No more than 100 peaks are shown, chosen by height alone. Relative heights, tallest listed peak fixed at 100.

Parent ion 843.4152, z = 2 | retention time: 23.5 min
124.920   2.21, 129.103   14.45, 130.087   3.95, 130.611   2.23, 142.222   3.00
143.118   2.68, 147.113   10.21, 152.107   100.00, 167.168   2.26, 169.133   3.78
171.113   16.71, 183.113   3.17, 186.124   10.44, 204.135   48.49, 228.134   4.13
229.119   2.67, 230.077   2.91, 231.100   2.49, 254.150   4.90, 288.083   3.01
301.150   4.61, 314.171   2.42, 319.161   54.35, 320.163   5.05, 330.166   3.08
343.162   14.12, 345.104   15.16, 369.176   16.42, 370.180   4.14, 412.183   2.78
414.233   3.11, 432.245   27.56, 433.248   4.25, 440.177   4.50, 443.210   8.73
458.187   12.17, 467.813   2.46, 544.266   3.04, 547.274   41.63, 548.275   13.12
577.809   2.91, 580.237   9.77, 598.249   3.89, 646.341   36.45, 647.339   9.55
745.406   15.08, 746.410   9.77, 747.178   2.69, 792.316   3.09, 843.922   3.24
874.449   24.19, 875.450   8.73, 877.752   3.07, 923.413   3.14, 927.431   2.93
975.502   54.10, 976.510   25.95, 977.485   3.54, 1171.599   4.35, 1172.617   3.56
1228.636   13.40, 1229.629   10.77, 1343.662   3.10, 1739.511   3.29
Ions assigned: {"129.103": "y(1)-H2O", "130.087": "y(1)-NH3", "143.118": "a(2)", "147.113": "y(1)", "171.113": "b(2)", "186.124": "y(2)-H2O", "204.135": "y(2)", "228.134": "b(3)", "229.119": "int EV", "230.077": "int GGD", "231.100": "int TE", "254.150": "int GK(cr)", "288.083": "int GDD", "301.150": "y(3)-H2O", "314.171": "int VVD", "319.161": "y(3)", "320.163": "y(3)+i", "330.166": "int TEV", "343.162": "b(4)", "345.104": "int GGDD", "369.176": "int DGK(cr)", "370.180": "int DGK(cr)+i", "414.233": "y(4)-H2O", "432.245": "y(4)", "433.248": "y(4)+i", "440.177": "b(5)-H2O", "458.187": "b(5)", "547.274": "y(5)", "548.275": "y(5)+i", "577.809": "y(10)-NH3^2", "646.341": "y(6)", "745.406": "y(7)", "746.410": "y(7)+i", "874.449": "y(8)", "875.450": "y(8)+i", "923.413": "b(9)-H2O", "975.502": "y(9)", "976.510": "y(9)+i", "1228.636": "y(11)", "1229.629": "y(11)+i", "1343.662": "y(12)"}
Candidates, best first:
- LGGDDGK(cr)TEVVDIDGK (prob. 0.99)
PTMs: crotonylation on K7 | Monoisotopic mass: 1684.8156 Da | Mass error: +0.2 ppm | Cleavages seen: 13 of 15 | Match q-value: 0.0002 | From protein: Flagellin (fliC, P04949) | Residues: 361-376 | Protein's organism: Escherichia coli | Order not fixed by the main ion series: L1-G2, G6-K7

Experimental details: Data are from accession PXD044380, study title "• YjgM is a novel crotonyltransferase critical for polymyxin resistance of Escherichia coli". organism=Escherichia coli. Sample details: material: whole-cell protein; genotype: wild type; extract: crotonyl-lysine peptide enrichment. For digestion, trypsin was used. Instrument: Q Exactive, HCD.